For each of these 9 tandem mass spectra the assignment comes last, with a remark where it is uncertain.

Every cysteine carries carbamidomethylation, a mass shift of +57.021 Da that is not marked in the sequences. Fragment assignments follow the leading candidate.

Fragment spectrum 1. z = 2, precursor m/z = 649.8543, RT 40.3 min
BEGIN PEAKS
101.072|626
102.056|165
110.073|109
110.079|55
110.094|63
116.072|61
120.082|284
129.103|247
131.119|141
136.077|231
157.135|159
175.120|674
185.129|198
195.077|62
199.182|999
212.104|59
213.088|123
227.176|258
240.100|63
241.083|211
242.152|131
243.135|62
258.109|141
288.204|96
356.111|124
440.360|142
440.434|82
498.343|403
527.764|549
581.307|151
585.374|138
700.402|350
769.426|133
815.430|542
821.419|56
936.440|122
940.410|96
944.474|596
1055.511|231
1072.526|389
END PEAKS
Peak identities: {"199.182": "a2", "175.120": "y1", "101.072": "immonium Q", "944.474": "y8", "527.764": "y9-H2O^2", "815.430": "y7", "498.343": "y4", "1072.526": "y9", "700.402": "y6", "227.176": "b2", "1055.511": "y9-NH3", "102.056": "immonium E", "258.109": "int QE", "585.374": "y5", "242.152": "int LQ", "288.204": "y2", "240.100": "int QE-H2O"}
Leading candidate: LLQEDS[+27.9949]SPLLR
Posterior probability: 85%
Also possible: something unlisted (confidence 15%)

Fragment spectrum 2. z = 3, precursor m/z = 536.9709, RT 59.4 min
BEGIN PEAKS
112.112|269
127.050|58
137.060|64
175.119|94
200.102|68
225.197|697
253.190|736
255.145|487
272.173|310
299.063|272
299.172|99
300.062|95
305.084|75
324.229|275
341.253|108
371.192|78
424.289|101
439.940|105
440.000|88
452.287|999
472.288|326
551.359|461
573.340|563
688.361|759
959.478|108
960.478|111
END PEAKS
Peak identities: {"452.287": "b4", "688.361": "y6", "253.190": "b2", "225.197": "a2", "573.340": "y5", "255.145": "y2-NH3", "551.359": "b5", "472.288": "y4", "272.173": "y2", "324.229": "b3", "112.112": "a1", "960.478": "y9 iso1", "959.478": "y9", "424.289": "a4", "299.172": "int AQV", "175.119": "y1", "371.192": "int VVGD", "200.102": "int AQ"}
Leading candidate: [+26.0157]-ILAQVVGDVDTSLPR
Posterior probability: 90%

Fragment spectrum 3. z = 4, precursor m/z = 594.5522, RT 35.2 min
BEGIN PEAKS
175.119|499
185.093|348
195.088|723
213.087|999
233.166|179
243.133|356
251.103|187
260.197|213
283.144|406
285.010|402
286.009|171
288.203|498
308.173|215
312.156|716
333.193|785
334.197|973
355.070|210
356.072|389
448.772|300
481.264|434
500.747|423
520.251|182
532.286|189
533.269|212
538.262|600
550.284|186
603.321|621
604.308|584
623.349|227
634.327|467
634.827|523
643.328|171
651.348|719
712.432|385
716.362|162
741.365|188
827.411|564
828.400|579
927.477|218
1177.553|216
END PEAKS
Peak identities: {"195.088": "b2", "651.348": "b6", "312.156": "int PDV", "538.262": "b5", "604.308": "y5", "828.400": "y7", "634.827": "b12-H2O^2 iso1", "175.119": "y1", "634.327": "b12-H2O^2", "500.747": "b9^2", "623.349": "a6", "927.477": "y8", "1177.553": "y10", "308.173": "b3", "533.269": "y4", "741.365": "y6", "550.284": "b10^2", "520.251": "b5-H2O", "643.328": "b12^2"}
Leading candidate: HGITELHPDVVSYVSHATQQ[+0.9840]R
Posterior probability: 55%
Also possible: HGITELHPDVVSYVSHATQ[+0.9840]QR (confidence 40%)

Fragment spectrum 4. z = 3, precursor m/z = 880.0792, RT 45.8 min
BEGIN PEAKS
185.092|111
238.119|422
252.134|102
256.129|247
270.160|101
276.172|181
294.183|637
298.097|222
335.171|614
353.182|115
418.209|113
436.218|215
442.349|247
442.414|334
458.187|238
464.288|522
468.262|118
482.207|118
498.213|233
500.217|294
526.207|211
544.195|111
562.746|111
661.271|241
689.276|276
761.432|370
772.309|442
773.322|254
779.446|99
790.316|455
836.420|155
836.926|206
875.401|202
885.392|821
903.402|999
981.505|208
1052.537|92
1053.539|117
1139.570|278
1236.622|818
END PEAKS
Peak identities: {"903.402": "b7", "885.392": "b7-H2O", "1236.622": "y11", "294.183": "y2", "464.288": "y4", "790.316": "b6", "772.309": "b6-H2O", "238.119": "int PGT-H2O", "500.217": "int PPGTM[+15.9949]", "1139.570": "y10", "689.276": "b5", "256.129": "int PGT", "661.271": "a5", "458.187": "int PSASD", "498.213": "a4", "298.097": "int CH", "526.207": "b4", "981.505": "y8", "875.401": "a7", "276.172": "y2-H2O", "1053.539": "y9 iso1", "353.182": "int PPGT", "185.092": "int PS", "252.134": "int PPG", "779.446": "y6", "1052.537": "y9"}
Leading candidate: VECHYTLPPGTM[+15.9949]PSASDW[+15.9949]IGIFK
Posterior probability: 60%
Also possible: VECHYTLPP[+15.9949]GTMPSASDW[+15.9949]IGIFK (confidence 15%); something unlisted (confidence 25%)

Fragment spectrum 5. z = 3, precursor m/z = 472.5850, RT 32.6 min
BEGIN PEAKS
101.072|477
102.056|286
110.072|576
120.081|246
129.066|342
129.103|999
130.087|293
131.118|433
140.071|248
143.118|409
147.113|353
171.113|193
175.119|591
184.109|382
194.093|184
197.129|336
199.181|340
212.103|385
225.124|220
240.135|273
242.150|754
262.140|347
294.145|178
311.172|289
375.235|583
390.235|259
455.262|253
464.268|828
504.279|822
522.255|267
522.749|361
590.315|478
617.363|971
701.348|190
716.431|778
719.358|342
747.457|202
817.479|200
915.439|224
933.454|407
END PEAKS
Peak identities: {"129.103": "y1-H2O", "242.150": "b3", "590.315": "y5", "101.072": "a2", "933.454": "y8", "522.749": "y9-NH3^2", "147.113": "y1", "262.140": "y2", "129.066": "b2", "719.358": "y6", "130.087": "y1-NH3", "102.056": "immonium E", "522.255": "y9-H2O^2", "390.235": "y3", "915.439": "y8-H2O", "701.348": "y6-H2O"}
Leading candidate: AGLLQS[+27.9949]VEAEKDK
Posterior probability: 90%

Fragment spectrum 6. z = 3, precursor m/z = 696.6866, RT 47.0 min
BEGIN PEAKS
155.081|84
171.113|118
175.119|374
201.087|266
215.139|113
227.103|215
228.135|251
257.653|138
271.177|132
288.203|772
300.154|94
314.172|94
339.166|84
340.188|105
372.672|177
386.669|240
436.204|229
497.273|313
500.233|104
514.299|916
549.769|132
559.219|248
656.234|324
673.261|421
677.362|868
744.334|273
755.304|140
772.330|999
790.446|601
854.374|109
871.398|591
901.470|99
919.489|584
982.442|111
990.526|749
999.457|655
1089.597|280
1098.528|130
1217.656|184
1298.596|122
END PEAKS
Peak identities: none made
Leading candidate: none found

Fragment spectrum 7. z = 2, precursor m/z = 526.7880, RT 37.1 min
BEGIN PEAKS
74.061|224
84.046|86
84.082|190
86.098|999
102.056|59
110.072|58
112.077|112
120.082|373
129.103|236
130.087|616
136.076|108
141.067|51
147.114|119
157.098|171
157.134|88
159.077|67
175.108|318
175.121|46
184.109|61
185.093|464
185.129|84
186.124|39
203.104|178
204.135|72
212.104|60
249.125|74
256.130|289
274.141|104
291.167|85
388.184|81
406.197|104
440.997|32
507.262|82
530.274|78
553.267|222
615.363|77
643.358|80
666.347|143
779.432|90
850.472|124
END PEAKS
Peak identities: {"86.098": "immonium L/I", "130.087": "y1-NH3", "185.093": "b2-H2O", "120.082": "immonium F", "175.108": "a2", "256.130": "b3-H2O", "129.103": "y1-H2O", "74.061": "a1", "553.267": "y5", "84.082": "immonium K-NH3", "203.104": "b2", "666.347": "y6", "850.472": "y8", "147.114": "y1", "274.141": "b3", "406.197": "y4", "779.432": "y7", "157.134": "int AL-CO", "291.167": "y3", "185.129": "int AL", "388.184": "y4-H2O", "204.135": "y2", "186.124": "y2-H2O"}
Leading candidate: TTALIFS[+27.9949]SGK
Posterior probability: 85%
Also possible: TTALIFSS[+27.9949]GK (confidence 5%)

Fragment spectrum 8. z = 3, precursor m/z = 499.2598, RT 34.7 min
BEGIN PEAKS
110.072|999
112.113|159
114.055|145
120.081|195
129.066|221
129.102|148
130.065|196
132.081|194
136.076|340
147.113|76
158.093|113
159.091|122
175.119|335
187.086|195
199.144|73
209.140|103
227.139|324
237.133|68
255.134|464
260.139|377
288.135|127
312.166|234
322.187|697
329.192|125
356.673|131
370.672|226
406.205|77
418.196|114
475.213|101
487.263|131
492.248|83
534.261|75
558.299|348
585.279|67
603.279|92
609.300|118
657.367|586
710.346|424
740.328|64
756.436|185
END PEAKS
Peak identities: {"110.072": "immonium H", "657.367": "y7", "255.134": "b2", "558.299": "y6", "136.076": "immonium Y", "175.119": "y1", "227.139": "a2", "312.166": "y3-NH3", "370.672": "b6^2", "129.066": "int AG", "756.436": "y8", "112.113": "a1", "487.263": "y5", "329.192": "y3", "418.196": "b3", "158.093": "y1-NH3", "209.140": "int HV-CO", "475.213": "b4", "603.279": "b5", "199.144": "int VV", "237.133": "int HV", "740.328": "b6"}
Leading candidate: [+26.0157]-LDYGQHVVAGTPGR
Posterior probability: 90%

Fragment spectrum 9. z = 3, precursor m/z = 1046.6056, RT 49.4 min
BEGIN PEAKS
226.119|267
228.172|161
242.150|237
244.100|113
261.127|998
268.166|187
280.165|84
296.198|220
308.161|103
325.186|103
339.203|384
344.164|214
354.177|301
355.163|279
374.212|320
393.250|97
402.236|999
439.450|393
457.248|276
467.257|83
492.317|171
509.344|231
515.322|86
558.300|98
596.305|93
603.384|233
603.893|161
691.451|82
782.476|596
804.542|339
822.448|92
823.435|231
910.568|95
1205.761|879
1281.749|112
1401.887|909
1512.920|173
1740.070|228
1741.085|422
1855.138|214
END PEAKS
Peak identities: {"402.236": "y4", "261.127": "b2", "1401.887": "y14", "1205.761": "y12", "782.476": "y8", "1741.085": "y17 iso1", "339.203": "int PLQ", "374.212": "b3", "354.177": "int PQQ", "457.248": "b4-H2O", "226.119": "int PQ", "242.150": "int QI", "603.384": "y12^2", "1740.070": "y17", "296.198": "int VPV", "1855.138": "y18", "268.166": "int PAV", "1512.920": "y15-NH3", "492.317": "int PVPVV", "228.172": "int VK", "1281.749": "y24^2", "325.186": "int QPV", "558.300": "b5-H2O", "393.250": "int PVPV", "910.568": "y9", "515.322": "y5"}
Leading candidate: IM[+15.9949]LTTPQQIQLN[+0.9840]PLQPVPVVKPAVLPGTK
Posterior probability: 40%
Also possible: IM[+15.9949]LTTPQQIQLNPLQ[+0.9840]PVPVVKPAVLPGTK (confidence 15%); IM[+15.9949]LTTPQQIQ[+0.9840]LNPLQPVPVVKPAVLPGTK (confidence 10%); IM[+15.9949]LTTPQ[+0.9840]QIQLNPLQPVPVVKPAVLPGTK (confidence 10%); something unlisted (confidence 25%)

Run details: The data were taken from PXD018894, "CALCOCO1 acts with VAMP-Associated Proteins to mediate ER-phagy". The sample material stems from Homo sapiens. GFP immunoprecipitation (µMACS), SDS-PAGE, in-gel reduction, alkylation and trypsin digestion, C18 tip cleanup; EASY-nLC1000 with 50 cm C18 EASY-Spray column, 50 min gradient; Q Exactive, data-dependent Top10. The digest was prepared with trypsin. MS2 spectra: HCD, acquired on Q Exactive.